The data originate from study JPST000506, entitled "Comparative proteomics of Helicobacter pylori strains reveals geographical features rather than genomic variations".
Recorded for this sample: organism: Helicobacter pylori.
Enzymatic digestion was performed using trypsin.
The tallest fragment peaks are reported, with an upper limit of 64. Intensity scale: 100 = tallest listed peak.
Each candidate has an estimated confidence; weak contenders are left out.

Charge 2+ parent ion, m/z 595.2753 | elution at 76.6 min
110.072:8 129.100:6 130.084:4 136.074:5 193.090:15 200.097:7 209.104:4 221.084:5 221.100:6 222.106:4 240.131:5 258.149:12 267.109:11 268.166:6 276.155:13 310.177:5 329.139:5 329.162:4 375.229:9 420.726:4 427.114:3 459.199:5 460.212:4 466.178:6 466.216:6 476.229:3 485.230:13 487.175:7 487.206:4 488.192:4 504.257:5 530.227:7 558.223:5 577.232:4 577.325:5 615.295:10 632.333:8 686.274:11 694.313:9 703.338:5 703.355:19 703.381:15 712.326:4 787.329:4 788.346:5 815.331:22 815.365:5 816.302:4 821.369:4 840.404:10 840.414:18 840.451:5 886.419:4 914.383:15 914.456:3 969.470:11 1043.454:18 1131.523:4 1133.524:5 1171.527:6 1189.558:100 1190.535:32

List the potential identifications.
1) GYEHAQEVEK [0.99]

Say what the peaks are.
b7 815.331, y6 703.355, y7 840.414, b9 1043.454, b8 914.383, y8(2+) 485.230, y2 276.155, y2-H2O 258.149, y8 969.470, b6 686.274, y5-NH3 615.295, y3 375.229, immonium H 110.072, y5 632.333, b5 558.223, immonium Y 136.074, y4 504.257, y1-NH3 130.084, a7 787.329, y8-H2O(2+) 476.229

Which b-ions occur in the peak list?
b5, b6, b7, b8 and b9.

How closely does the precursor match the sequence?
Calc. m/z 595.2778, error -4.3 ppm.